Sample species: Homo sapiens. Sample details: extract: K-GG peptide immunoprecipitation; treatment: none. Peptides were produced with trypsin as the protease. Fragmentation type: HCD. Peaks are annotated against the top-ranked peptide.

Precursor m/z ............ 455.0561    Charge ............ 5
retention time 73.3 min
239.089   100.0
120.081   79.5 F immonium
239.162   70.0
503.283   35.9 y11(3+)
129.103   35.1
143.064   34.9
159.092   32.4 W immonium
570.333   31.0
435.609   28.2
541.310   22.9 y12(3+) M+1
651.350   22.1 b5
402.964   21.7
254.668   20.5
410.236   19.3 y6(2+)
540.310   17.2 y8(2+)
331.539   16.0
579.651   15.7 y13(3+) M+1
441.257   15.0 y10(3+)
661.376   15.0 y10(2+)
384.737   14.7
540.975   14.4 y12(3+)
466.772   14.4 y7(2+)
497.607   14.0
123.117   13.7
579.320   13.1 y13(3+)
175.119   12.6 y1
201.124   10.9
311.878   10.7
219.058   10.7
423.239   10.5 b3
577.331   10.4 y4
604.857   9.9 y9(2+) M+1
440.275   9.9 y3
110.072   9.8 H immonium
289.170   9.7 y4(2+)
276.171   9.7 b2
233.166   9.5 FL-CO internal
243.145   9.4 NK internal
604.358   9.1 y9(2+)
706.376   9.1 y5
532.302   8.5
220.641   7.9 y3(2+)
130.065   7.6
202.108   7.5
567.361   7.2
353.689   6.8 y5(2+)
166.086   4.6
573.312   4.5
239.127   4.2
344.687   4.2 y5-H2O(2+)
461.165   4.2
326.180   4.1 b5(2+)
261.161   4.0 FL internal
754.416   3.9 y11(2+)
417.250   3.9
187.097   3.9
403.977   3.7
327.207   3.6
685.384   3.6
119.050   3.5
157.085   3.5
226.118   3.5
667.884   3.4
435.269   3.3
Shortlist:
1. FKFLDLWNKFLLEHHKR | 99%
Calculated monoisotopic mass: 2270.2477 Da | Matched intensity: 48% | Cleavages seen: 14 of 16 | Neutral mass: 2270.244 Da | Stretches of unproven order: F1-K2, H15-K16